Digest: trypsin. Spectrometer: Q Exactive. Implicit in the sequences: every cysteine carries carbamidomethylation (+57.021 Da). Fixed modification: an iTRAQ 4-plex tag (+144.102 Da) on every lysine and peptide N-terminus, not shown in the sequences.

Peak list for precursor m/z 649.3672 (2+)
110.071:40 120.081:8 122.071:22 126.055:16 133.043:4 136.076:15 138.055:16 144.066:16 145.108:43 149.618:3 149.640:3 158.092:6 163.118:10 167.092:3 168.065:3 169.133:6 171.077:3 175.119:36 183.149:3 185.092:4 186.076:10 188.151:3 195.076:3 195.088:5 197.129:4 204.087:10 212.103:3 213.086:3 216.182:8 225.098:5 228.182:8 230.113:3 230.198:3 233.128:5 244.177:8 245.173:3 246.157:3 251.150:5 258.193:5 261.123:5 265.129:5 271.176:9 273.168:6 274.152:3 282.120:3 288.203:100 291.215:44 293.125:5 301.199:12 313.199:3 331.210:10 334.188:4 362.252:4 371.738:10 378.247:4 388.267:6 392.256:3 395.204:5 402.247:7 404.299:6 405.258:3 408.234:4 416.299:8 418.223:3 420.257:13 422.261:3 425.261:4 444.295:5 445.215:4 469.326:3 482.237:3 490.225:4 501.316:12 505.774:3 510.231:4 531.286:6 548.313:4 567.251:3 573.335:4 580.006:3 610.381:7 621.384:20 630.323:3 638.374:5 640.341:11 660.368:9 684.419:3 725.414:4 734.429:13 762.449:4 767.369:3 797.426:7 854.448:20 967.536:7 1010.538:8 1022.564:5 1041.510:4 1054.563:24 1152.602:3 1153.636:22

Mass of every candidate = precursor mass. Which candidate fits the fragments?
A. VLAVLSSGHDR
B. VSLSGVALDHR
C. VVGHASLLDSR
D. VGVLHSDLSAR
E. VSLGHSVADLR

Candidate E: VSLGHSVADLR.

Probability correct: 99%
Annotated peaks:
y1: 175.119
y2: 288.203
y5: 573.335
y6: 660.368
y7: 797.426
y8: 854.448
y9: 967.536
y10: 1054.563
b1: 244.177
b2: 331.210
b3: 444.295
b4: 501.316
b5: 638.374
b9: 1010.538
b9^2+: 505.774
y1-17: 158.092
y2-17: 271.176
b2-18: 313.199
a1: 216.182
a3: 416.299
a5: 610.381
internal-GHS: 282.120
internal-SLGH: 395.204
Imm-H: 110.071
whole tag: 145.108